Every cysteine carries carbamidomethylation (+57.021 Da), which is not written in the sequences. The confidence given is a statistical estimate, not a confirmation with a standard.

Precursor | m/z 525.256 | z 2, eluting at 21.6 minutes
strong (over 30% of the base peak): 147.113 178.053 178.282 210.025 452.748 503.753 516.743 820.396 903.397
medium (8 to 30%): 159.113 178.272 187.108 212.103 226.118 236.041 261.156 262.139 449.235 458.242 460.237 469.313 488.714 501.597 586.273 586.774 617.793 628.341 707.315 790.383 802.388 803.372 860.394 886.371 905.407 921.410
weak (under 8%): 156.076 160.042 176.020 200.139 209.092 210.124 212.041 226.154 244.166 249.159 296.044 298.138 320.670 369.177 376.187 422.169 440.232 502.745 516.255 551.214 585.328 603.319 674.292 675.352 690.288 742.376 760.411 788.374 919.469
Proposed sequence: [Carbamyl]-SVLRECDK, probability 0.90
Modifications: carbamylation on the N-terminus
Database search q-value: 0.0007
Stretches of unproven order: none
Ion assignments: 147.11 y1 | 212.10 b2-H2O | 262.14 y2 | 422.17 y3 | 460.24 y7^2 | 516.26 parent-H2O^2 | 516.74 parent-NH3^2 | 551.21 y4 | 628.34 b5 | 690.29 y5-NH3 | 707.32 y5 | 788.37 b6 | 802.39 y6-H2O | 803.37 y6-NH3 | 820.40 y6 | 886.37 b7-NH3 | 903.40 b7 | 919.47 y7

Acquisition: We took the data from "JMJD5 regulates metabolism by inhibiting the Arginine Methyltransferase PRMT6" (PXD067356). Organisms in this study: Homo sapiens and Mus musculus. Sample conditions: genotype: JMJD5 catalytically dead mutant. Digestion of the proteins employed trypsin. Acquisition details: instrument Orbitrap Fusion Lumos, fragmentation HCD.